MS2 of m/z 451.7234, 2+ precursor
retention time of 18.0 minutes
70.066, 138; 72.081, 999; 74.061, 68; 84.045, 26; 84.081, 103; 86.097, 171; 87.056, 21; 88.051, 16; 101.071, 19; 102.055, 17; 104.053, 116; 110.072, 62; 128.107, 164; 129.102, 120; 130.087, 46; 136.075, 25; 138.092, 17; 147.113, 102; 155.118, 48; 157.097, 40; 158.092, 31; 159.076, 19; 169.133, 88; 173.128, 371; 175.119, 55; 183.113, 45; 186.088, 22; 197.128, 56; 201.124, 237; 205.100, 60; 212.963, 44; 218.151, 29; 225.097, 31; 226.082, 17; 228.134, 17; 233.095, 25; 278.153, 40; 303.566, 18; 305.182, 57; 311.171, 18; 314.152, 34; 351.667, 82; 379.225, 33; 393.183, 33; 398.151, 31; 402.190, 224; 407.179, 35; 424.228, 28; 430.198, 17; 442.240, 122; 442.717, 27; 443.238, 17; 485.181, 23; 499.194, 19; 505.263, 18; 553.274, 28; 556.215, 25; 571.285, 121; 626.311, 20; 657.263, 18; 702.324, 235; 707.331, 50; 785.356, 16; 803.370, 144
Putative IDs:
1. VTMEHSAK, 99%
Modifications: none
Mass error: -0.6 ppm
Bond coverage: 7 of 7
Protein match: Succinyl-CoA:3-ketoacid-coenzyme A transferase (OXCT1, A0A3Q1LIX4)
Species: Bos taurus
Measured neutral mass: 901.432 Da
Identified fragments: 147.113 = y1 +K; 218.151 = y2 +A; 305.182 = y3 +S; 442.240 = y4 +H; 571.285 = y5 +E; 702.324 = y6 +M; 351.667 = y6²⁺; 803.370 = y7 +T; 402.190 = y7²⁺; 201.124 = b2 +VT; 129.102 = y1-H2O; 130.087 = y1-NH3; 424.228 = y4-H2O; 553.274 = y5-H2O; 785.356 = y7-H2O; 393.183 = y7-H2O²⁺; 183.113 = b2-H2O; 314.152 = b3-H2O; 173.128 = a2; 442.717 = precursor-H2O²⁺; 159.076 = internal SA; 205.100 = internal TM-CO; 225.097 = internal HS; 233.095 = internal TM; 398.151 = internal MEH; 485.181 = internal MEHS; 499.194 = internal TMEH; 72.081 = immonium V; 74.061 = immonium T; 84.045 = immonium E-H2O; 84.081 = immonium K-NH3; 102.055 = immonium E; 104.053 = immonium M; 110.072 = immonium H

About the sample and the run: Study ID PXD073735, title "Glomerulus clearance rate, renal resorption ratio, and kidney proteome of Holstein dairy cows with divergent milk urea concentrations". The biological material was derived from Bos taurus. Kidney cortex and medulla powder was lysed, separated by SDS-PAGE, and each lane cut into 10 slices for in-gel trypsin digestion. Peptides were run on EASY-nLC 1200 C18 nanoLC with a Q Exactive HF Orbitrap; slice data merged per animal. Conditions of this sample: strain: German Holstein; material: kidney cortex and medulla; medium: total mixed ration, 15% crude protein. The peptides result from digestion with trypsin. Measurements were performed with Q Exactive HF as the instrument.